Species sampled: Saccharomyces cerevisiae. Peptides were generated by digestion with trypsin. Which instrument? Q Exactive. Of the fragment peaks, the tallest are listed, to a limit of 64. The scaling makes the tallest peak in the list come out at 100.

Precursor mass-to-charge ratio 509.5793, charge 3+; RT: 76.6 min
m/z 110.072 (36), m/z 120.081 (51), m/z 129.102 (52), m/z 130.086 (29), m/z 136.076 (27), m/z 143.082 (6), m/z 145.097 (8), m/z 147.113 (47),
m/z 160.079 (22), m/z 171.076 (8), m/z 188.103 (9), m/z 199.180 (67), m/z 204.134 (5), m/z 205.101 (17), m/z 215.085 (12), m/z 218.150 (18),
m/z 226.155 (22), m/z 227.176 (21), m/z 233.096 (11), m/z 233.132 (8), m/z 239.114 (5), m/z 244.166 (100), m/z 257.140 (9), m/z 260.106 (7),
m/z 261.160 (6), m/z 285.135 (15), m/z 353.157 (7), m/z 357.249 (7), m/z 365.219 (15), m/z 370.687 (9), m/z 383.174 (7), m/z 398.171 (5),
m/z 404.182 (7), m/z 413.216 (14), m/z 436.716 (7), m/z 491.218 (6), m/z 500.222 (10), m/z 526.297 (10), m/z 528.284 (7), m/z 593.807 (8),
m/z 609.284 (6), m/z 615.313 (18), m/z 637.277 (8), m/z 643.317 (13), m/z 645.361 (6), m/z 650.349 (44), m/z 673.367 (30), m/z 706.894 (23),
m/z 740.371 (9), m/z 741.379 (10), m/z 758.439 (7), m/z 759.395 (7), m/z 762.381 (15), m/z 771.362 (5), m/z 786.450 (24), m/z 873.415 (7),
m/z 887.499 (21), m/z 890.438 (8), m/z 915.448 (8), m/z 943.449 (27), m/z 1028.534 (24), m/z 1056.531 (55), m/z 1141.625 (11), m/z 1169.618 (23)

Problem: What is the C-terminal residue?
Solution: K = lysine.

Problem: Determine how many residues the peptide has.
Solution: Length: 12 residues.

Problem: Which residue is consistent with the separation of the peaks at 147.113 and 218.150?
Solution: The gap is 71.037, which matches alanine (A), residue mass 71.037.

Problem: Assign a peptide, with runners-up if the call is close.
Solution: NTHFHQFSYFAK
Est. probability: 99%

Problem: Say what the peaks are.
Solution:
129.102: y_1-H2O
120.081: imm F
147.113: y_1
110.072: imm H
130.086: y_1-NH3
136.076: imm Y
218.150: y_2
615.313: y_5
365.219: y_3
762.381: y_6
500.222: b_4
188.103: a_2
637.277: b_5
890.438: y_7
528.284: y_4
383.174: b_6^2
873.415: y_7-NH3
353.157: b_3
436.716: y_7-H2O^2
491.218: b_8-H2O^2
398.171: internal FSY

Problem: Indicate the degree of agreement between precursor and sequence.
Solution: Theory gives m/z 509.5774; the error is then +3.8 ppm.